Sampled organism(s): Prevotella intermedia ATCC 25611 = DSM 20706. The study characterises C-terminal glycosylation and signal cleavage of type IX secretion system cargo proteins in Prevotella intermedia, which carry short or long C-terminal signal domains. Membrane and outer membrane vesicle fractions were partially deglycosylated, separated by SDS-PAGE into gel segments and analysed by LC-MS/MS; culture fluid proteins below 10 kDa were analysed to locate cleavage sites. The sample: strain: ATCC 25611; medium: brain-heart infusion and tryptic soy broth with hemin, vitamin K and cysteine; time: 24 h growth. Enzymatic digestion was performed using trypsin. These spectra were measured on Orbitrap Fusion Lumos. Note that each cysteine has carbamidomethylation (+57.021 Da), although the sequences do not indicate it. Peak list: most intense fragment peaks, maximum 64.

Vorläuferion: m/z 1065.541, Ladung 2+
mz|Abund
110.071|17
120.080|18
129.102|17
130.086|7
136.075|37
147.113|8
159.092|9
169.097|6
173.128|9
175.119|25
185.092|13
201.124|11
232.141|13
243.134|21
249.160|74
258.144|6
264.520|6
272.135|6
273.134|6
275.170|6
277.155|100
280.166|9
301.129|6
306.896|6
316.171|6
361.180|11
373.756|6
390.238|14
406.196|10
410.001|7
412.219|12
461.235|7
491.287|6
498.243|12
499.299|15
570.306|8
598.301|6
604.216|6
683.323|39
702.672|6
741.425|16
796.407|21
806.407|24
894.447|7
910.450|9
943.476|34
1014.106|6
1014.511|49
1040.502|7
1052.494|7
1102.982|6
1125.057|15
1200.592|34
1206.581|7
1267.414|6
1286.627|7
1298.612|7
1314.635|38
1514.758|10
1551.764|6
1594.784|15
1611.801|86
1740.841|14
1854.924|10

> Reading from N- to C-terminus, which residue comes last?
R (arginine).

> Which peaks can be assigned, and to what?
imm H	110.07
imm F	120.08
imm Y	136.08
imm W	159.09
int SI-CO	173.13
y1	175.12
int PS	185.09
int SI	201.12
y2	232.14
int IE	243.13
a2	249.16
int NW-CO	273.13
b2	277.16
int NW	301.13
y3	361.18
b3	390.24
int YIE	406.20
int PSIN	412.22
y4	498.24
int PSINW	598.30
y6	683.32
y7	796.41
y14^2+	806.41
y8	943.48
y9	1014.51
y10	1200.59
y11	1314.64
y13	1514.76
y14-NH3	1594.78
y14	1611.80
y15	1740.84

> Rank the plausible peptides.
* IYIEPSINWAFLGQHEGR (confidence 99%)